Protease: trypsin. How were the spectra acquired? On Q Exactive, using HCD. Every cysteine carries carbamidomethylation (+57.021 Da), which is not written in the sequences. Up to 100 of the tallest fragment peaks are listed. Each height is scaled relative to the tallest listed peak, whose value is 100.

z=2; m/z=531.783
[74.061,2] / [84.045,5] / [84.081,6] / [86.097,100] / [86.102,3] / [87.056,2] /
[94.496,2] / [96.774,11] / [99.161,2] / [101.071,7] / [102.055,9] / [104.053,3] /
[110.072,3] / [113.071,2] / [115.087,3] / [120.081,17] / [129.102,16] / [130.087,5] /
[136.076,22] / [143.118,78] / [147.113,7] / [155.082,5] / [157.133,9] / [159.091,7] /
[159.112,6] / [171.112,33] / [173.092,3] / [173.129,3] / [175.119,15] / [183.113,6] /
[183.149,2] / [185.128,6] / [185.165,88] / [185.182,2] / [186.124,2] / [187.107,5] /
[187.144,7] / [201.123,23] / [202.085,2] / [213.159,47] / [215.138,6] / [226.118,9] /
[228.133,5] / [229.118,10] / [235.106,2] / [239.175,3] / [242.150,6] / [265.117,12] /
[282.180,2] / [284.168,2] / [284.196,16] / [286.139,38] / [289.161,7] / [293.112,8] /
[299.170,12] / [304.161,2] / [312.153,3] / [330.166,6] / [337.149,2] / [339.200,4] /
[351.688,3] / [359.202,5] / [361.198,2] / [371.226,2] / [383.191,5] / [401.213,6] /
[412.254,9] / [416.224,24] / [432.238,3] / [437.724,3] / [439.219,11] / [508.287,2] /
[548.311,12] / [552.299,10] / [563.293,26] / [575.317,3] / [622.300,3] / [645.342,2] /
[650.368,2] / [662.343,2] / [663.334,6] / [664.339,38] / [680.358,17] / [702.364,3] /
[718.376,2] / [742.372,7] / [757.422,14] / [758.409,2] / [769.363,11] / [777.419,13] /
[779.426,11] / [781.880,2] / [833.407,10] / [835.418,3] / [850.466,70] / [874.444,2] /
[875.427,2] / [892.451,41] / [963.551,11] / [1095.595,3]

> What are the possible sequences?
* AVDLTFGPSR (0.99)

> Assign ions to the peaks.
86.097 is imm L/I, 143.118 is a2, 892.451 is y8, 286.139 is b3, 664.339 is y6, 171.112 is b2, 563.293 is y5, 416.224 is y4, 120.081 is imm F, 175.119 is y1, 777.419 is y7, 330.166 is DLT internal, 359.202 is y3, 312.153 is DLT-H2O internal, 437.724 is y8-H2O^2+, 74.061 is imm T, 875.427 is y8-NH3, 874.444 is y8-H2O

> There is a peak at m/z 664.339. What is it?
Peak at m/z 664.339, assigned y6: the last 6 residues (TFGPSR), charge 1+.

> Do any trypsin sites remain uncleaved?
No.

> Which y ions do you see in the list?
y1, y3, y4, y5, y6, y7 and y8.